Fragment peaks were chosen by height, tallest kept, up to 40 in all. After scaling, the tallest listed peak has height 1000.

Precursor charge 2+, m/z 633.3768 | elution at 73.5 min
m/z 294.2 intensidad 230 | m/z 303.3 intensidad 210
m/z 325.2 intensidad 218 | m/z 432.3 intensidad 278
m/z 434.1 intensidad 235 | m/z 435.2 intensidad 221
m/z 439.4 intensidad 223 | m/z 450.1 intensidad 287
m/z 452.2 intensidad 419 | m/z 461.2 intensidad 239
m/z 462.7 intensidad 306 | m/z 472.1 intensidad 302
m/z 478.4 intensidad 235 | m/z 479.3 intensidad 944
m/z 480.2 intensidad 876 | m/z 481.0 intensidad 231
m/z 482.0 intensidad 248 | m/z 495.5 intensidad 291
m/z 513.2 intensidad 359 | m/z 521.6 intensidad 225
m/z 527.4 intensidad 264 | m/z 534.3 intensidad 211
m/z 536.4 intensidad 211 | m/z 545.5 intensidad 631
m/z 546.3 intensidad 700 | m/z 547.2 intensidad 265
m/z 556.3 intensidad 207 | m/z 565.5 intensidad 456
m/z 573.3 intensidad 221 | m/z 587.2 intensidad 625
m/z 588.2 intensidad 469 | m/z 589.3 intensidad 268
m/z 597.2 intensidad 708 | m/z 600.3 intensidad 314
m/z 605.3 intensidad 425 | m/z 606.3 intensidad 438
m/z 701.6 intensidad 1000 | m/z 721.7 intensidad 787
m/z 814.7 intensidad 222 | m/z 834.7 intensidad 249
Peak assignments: 303.3 is y3 +GVK | 432.3 is y4 +E | 545.5 is y5 +L | 701.6 is y7 +GV | 814.7 is y8 +L | 472.1 is y9^2 +Q | 521.6 is y10^2 +V | 452.2 is b4 | 565.5 is b5 +L | 721.7 is b7 +GV | 834.7 is b8 +L
Peptide: [-17.0265]-QLVQLGVLEGVK
Certainty: 99%
Also possible: none close
PTMs: cyclisation to pyroglutamate on the N-terminus
Elemental formula: C58H100N14O17

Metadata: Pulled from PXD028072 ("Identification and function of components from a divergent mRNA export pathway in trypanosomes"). Source organism: Trypanosoma cruzi Dm28c. The sample: strain: Dm28c; treatment: pull-down bait TceIF4AIII. The proteins underwent trypsin digestion. Mass spectrometer used: LTQ Orbitrap XL ETD. Fragment tolerance: 0.5 m/z.